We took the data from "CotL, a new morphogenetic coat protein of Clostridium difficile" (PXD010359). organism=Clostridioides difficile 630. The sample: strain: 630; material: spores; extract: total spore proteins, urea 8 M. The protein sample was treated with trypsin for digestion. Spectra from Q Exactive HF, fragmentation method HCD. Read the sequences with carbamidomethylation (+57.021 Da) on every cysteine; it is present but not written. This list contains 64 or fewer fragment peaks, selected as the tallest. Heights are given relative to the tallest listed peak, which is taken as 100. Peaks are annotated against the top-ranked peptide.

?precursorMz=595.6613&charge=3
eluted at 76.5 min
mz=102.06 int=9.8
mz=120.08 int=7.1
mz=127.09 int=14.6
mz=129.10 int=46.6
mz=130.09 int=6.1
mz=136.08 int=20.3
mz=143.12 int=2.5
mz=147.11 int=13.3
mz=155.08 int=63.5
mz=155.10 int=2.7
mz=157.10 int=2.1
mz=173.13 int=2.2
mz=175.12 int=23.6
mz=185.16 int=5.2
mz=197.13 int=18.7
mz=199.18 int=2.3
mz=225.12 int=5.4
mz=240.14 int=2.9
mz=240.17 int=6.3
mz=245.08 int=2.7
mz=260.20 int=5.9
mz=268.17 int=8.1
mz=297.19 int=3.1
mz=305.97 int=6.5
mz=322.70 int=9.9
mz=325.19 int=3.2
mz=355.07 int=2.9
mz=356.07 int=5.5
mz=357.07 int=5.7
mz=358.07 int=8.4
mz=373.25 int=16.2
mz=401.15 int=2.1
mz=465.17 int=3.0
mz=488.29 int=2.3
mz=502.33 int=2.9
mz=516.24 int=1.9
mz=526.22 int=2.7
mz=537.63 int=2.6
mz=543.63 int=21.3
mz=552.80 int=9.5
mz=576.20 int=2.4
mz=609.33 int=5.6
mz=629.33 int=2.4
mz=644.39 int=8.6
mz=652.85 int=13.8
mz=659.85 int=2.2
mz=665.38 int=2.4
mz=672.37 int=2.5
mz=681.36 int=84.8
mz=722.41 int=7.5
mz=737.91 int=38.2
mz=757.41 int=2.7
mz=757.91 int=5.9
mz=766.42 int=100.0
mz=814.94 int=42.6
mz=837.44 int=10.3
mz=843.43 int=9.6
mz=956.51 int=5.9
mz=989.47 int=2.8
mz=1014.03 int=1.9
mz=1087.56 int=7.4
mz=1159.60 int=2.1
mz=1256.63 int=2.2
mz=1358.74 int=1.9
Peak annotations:
175.12 → y1 +R
373.25 → y3 +VV
488.29 → y4 +D
644.39 → y5 +R
322.70 → y5²⁺
552.80 → y9²⁺
609.33 → y10²⁺ +I
652.85 → y11²⁺ +S
681.36 → y12²⁺ +G
737.91 → y13²⁺ +I
766.42 → y14²⁺ +G
814.94 → y15²⁺ +P
543.63 → y15³⁺
157.10 → b2 +GV
843.43 → y7-NH3
956.51 → y8-NH3
1087.56 → y9-NH3
672.37 → y12-H2O²⁺
757.41 → y14-H2O²⁺
757.91 → y14-NH3²⁺
129.10 → a2
127.09 → int(PG-CO)
155.08 → int(PG)
197.13 → int(VP)
268.17 → int(PGI)
325.19 → int(PGIG)
Call: GVPGIGSIMLTDRDVVR
Assignment confidence: 99%
Lower-ranked matches: none
PTMs: none
Error: +0.3 ppm
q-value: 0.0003
Taxon: Clostridioides difficile
Order taken from the database: G1-V2, M9-D12